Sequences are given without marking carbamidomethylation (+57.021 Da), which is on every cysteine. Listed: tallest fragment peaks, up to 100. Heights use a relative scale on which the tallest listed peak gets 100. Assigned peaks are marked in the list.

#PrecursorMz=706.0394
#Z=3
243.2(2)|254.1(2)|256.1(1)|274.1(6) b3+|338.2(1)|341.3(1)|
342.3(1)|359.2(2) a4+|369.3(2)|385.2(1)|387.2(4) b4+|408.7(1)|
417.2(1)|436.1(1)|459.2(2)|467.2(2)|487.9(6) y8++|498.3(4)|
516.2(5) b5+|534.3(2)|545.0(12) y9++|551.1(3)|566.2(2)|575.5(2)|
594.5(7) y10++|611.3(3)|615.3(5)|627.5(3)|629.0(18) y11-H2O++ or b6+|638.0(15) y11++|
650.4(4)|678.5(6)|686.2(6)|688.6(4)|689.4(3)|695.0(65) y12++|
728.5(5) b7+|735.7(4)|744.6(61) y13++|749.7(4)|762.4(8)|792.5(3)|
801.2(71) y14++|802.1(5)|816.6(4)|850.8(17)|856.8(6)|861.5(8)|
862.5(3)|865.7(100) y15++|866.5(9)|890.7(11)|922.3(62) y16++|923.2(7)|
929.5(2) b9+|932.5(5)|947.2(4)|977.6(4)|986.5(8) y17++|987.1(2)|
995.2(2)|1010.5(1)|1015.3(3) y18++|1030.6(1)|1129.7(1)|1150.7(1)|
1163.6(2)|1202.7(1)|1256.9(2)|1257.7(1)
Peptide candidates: {"SGEIELVNSVNPFRIEGQK": "near certain, 99%"}
Modified residues: none
Chemical formula: C92H150N26O31
Error: +0.2 ppm
Share of listed intensity explained: 71%
Backbone bonds with an ion: 11 of 18
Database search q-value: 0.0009

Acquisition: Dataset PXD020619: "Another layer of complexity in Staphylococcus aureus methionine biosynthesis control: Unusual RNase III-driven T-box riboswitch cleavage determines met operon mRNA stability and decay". The sample was prepared from Staphylococcus aureus subsp. aureus str. Newman. Experimental condition: strain: Newman; material: cells; medium: chemically defined medium without methionine; treatment: methionine addition after methionine deprivation; dose: 10 mM methionine. Digestion of the proteins employed trypsin. Fragments were measured at unit resolution, so match them within 0.5 m/z.